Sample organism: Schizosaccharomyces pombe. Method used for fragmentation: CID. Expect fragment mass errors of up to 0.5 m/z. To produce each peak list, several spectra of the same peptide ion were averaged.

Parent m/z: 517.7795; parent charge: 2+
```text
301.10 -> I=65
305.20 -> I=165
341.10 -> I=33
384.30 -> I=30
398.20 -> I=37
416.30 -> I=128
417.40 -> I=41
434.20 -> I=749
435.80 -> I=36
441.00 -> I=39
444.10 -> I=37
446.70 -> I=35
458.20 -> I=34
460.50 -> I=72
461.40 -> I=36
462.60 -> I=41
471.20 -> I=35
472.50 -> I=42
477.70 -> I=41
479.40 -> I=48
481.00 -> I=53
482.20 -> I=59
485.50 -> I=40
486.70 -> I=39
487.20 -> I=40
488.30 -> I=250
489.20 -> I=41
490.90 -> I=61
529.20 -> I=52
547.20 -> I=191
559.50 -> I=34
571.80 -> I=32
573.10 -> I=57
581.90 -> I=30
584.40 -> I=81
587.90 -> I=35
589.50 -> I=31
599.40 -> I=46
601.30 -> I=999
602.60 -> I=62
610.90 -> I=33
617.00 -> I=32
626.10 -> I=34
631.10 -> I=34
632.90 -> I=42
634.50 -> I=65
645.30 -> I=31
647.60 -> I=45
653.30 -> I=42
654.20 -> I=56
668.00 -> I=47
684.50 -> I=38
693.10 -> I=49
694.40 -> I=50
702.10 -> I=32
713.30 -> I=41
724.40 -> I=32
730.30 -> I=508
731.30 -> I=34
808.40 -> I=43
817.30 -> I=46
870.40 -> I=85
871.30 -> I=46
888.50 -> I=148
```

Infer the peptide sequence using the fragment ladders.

Precursor: m/z 517.7795; charge: 2+; neutral mass: 1033.544 Da.

The y-ion series, read from the C-terminus, with a start of 19.018 (water plus a proton):
y ion 305.20: +286.18 = an unresolved gap
y ion 434.20: +129.00 = E
y ion 547.20: +113.00 = L/I
y ion 694.40: +147.20 = F
y ion 808.40: +114.00 = N
Remaining mass between the last y ion and MH+: 226.15 = tentatively E + P, or L/I + L/I, order unknown

Beginning at a proton (1.007), read the b ions from the N-terminus:
b ion 488.30: +487.29 = an unresolved gap
b ion 601.30: +113.00 = L/I
b ion 730.30: +129.00 = E
b ion 888.50: +158.20 = tentatively A + S, or G + T, order unknown
Last b ion to whole peptide (MH+, less water): 128.04 = K/Q

Reading, N- to C-terminus: (226.15 Da)NFLE(158.20 Da)(K/Q) (unresolved stretches are given as masses). L is written for L/I.

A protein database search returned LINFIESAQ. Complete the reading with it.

LI weighs 226.168, for the gap of 226.15.
SA weighs 158.069, for the gap of 158.20.
Its calculated mass is 1033.544 Da, and the precursor gives 1033.544.

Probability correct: 99%
Peak identities: y3+ (305.20), y4+ (434.20), y5+ (547.20), y6+ (694.40), y7+ (808.40), b4+ (488.30), b5+ (601.30), b6+ (730.30), b8+ (888.50), b5-NH3+ (584.40), b8-H2O+ (870.40), b4+ isotope (489.20), b6+ isotope (731.30), b8-H2O+ isotope (871.30)